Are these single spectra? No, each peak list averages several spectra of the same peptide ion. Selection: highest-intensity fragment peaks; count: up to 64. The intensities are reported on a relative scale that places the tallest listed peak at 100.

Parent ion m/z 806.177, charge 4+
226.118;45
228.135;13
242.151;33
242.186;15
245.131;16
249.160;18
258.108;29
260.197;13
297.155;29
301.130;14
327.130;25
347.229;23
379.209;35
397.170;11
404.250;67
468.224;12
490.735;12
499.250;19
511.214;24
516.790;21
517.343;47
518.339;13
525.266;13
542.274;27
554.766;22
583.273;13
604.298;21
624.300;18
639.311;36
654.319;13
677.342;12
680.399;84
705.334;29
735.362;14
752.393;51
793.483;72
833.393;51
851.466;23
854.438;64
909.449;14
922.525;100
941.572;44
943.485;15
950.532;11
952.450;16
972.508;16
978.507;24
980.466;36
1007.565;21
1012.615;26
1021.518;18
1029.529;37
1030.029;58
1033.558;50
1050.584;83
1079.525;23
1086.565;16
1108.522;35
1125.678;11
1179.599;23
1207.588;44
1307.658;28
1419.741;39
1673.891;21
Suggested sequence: LQHYYQFQVVIKPSPDN(+0.98)IQELYLGSLK - 99%
PTMs: deamidation on N17
Formula: C151H229N35O43
Calculated mass: 3220.6809 Da
Matched intensity: 60%
Backbone bonds with an ion: 18 of 26
Organism: Escherichia coli
Peak identities: 260.197 y(2); 347.229 y(3); 404.250 y(4); 680.399 y(6); 793.483 y(7); 922.525 y(8); 1050.584 y(9); 242.151 b(2); 379.209 b(3); 542.274 b(4); 705.334 b(5); 833.393 b(6); 980.466 b(7); 490.735 b(7)^2; 1108.522 b(8); 554.766 b(8)^2; 1207.588 b(9); 604.298 b(9)^2; 1419.741 b(11); 972.508 b(16)^2; 1030.029 b(17)^2; 1086.565 b(18)^2; 242.186 y(2)-H2O; 1033.558 y(9)-NH3; 516.790 y(9)-H2O^2; 1021.518 b(17)-NH3^2; 677.342 a(5); 1179.599 a(9); 228.135 internal QV; 258.108 internal QE; 301.130 internal HY; 327.130 internal YY; 397.170 internal PSPD

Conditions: The sample was sourced from Escherichia coli. The technique used to fragment the peptides was HCD.